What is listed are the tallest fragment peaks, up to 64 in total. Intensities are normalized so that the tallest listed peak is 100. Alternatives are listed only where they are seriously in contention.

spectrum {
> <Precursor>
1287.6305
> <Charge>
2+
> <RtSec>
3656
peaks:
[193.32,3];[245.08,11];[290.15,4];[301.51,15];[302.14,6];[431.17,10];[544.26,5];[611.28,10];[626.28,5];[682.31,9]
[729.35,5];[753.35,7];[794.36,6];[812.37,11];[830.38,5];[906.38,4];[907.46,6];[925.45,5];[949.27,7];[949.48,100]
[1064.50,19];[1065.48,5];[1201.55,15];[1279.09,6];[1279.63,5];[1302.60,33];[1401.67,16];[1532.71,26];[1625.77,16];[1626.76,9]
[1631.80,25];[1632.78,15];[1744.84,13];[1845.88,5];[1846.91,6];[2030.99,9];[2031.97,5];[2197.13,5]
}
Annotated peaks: 245.08 internal DE, 290.15 y2+, 302.14 b3+, 431.17 b4+, 544.26 b5+, 611.28 y5+, 682.31 y6+, 753.35 y7+, 812.37 b8-H2O+, 830.38 b8+, 925.45 b9-H2O+, 949.48 y9+, 1064.50 y10+, 1201.55 y11+, 1302.60 y12+, 1401.67 y13+, 1532.71 y14+, 1625.77 b15+, 2030.99 y19+
Match: SVDELGQTIVMVTHDPVAASYADR (near certain, 99%)
Theoretical neutral mass: 2573.2432 Da; Share of listed intensity explained: 68%; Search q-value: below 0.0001; Stretches of unproven order: S1-D3, G6-T8, I9-V10, P16-V17, S20-A22, D23-R24

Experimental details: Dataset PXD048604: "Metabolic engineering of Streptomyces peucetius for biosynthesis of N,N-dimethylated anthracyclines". Organism: Streptomyces peucetius subsp. caesius. Enzymatic digestion was performed using trypsin. Acquired on Q Exactive HF with HCD.